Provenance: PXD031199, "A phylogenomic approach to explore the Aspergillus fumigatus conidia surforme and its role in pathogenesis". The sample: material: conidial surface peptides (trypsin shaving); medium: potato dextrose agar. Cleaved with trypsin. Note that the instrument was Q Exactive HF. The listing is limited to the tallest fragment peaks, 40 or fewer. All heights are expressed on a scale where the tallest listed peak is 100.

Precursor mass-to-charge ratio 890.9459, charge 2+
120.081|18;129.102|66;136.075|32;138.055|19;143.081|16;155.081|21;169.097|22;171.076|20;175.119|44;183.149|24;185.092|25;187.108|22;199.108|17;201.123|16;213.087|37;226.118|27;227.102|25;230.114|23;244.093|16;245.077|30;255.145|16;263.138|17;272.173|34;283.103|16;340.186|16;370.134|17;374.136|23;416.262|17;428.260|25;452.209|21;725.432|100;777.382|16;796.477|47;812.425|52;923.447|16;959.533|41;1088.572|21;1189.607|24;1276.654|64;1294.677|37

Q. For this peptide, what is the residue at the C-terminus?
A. Arginine (R).

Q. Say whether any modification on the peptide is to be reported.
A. No modifications to list.

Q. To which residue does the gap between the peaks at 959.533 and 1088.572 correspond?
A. The residue mass of glutamate (E) is 129.043, which matches the gap of 129.039.

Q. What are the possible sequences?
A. SSSGSVSTEYAPSIGVPR [0.90]

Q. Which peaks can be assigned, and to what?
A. 136.075 -> immonium Y; 169.097 -> int(AP); 175.119 -> y1; 185.092 -> int(PS); 187.108 -> int(SV); 201.123 -> int(SI); 244.093 -> b3-H2O; 255.145 -> y2-NH3; 272.173 -> y2; 428.260 -> y4; 725.432 -> y7; 796.477 -> y8; 959.533 -> y9; 1088.572 -> y10; 1276.654 -> y12